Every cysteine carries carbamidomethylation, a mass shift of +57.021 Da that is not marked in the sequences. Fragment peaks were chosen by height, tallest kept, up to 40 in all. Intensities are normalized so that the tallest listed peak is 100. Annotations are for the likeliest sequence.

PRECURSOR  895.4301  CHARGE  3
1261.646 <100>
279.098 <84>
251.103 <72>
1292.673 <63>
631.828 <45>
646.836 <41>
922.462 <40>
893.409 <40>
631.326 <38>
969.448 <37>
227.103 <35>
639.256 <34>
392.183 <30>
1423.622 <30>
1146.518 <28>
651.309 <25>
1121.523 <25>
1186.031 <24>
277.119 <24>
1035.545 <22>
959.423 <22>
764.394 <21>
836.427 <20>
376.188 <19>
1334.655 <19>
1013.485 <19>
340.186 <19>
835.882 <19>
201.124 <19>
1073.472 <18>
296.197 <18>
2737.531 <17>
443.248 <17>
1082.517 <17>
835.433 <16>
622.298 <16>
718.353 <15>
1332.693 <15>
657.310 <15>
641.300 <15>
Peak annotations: y5 = 651.309; y6 +L = 764.394; y7 +A = 835.433; y8 +S = 922.462; y9 +L = 1035.545; y11 +PE = 1261.646; y11^2+ = 631.326; y12 +A = 1332.693; y20^2+ = 1013.485; y22^2+ +SE = 1121.523; y23^2+ +E = 1186.031; b2 +LS = 201.124; b4 +LE = 443.248; b15 = 1423.622; b3-18 = 296.197; internal PEL = 340.186; y11^2+ 13C = 631.828
Call: LSLESEGANEGATAAPELSALEEAFR, carrying a sodium ion in place of a proton (+21.982 Da) at an undetermined site
ID confidence: 40%
Alternative assignments: none found

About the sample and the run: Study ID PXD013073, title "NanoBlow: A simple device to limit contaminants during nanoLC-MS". Source organism: Mus musculus. The protease here was trypsin. Acquisition: HCD on Q Exactive.